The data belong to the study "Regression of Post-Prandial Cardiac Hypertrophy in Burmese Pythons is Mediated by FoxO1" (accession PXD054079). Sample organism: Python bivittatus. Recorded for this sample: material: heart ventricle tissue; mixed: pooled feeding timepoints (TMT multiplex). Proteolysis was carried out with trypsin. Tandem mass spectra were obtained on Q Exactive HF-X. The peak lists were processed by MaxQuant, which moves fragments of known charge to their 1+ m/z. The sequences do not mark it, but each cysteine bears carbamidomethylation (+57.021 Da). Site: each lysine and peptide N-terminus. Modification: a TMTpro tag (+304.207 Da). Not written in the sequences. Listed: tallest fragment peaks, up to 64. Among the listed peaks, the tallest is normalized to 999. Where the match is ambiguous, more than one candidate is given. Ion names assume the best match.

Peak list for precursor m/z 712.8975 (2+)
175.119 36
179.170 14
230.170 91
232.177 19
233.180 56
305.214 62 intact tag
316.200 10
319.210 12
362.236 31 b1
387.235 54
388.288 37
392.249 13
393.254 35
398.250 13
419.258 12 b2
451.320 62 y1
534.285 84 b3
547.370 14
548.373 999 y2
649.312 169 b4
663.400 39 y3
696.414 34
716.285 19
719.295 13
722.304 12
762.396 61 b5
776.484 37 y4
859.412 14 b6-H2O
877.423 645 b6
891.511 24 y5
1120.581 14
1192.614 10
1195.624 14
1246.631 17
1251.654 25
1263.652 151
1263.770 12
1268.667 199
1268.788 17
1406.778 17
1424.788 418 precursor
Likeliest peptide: GGDDLDPK
Estimated confidence: very high, 99%
Next best: none
Mods: only the fixed ones; Calculated mass: 1423.7804 Da; Error: +0.0 ppm; Explained intensity: 74%; Bonds covered: 7 of 7; Organism: Python bivittatus